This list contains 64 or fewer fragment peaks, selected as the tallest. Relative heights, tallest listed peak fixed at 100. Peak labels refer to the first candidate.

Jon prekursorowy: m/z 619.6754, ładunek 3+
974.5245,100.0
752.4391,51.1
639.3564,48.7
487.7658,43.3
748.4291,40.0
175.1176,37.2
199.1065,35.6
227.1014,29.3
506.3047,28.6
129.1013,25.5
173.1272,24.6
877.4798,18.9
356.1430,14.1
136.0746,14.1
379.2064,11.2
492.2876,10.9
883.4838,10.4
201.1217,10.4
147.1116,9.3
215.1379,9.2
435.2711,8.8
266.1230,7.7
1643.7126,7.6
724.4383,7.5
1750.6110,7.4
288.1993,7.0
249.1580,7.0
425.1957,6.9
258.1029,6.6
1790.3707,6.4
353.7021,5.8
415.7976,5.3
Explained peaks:
* 175.1176 = y1
* 288.1993 = y2
* 435.2711 = y3
* 506.3047 = y4
* 748.4291 = y6
* 877.4798 = y7
* 974.5245 = y8
* 487.7658 = y8^2
* 266.1230 = b3
* 379.2064 = b4
* 492.2876 = b5
* 639.3564 = b6
* 752.4391 = b7
* 883.4838 = b8
* 199.1065 = int. PE-CO
* 227.1014 = int. PE
* 356.1430 = int. PEE
Top candidate: GHALLFLMPEELAFLR, probability 99%
Molecular formula: C88H137N21O21S | Calculated mass: 1856.0019 Da | Share of listed intensity explained: 77% | Backbone bonds with an ion: 12 of 15 | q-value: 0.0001 | Observed mass: 1856.004 Da | Order not shown by the fragments: G1-A3, E11-L12

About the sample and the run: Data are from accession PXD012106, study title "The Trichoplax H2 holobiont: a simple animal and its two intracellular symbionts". Material from Trichoplax sp. H2 was analysed. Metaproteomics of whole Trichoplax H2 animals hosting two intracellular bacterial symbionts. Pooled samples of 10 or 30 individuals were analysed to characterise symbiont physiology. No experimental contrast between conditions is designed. Recorded for this sample: material: whole animals. The protease here was trypsin. Spectra were recorded on Q Exactive using HCD fragmentation.